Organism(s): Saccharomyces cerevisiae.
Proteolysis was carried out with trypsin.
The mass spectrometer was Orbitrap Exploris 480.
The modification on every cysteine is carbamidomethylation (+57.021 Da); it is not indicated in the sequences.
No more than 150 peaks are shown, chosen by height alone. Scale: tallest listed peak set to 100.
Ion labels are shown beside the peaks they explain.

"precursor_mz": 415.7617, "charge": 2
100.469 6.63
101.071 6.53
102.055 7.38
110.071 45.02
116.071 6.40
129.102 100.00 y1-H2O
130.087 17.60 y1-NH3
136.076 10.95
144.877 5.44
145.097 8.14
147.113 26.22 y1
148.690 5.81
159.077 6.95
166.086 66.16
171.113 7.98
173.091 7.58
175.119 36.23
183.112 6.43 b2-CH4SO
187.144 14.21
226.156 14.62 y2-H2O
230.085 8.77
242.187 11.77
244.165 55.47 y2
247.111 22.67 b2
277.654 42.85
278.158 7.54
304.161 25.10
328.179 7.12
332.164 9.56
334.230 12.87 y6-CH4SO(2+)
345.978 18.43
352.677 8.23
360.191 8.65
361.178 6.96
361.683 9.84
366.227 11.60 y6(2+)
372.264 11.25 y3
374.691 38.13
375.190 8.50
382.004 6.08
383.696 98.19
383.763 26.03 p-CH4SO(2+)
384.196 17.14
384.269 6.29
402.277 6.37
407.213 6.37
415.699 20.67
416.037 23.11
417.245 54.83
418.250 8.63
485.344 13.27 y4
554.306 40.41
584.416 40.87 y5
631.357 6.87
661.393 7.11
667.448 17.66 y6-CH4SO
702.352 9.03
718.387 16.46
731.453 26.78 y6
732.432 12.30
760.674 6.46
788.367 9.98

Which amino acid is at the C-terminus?
Lysine, i.e. K.

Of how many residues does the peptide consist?
7 residues.

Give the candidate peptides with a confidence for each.
VM(ox)VLKPK
How sure: firm

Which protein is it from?
Small ribosomal subunit protein uS12m (MRPS12, P53732), residues 65 to 71.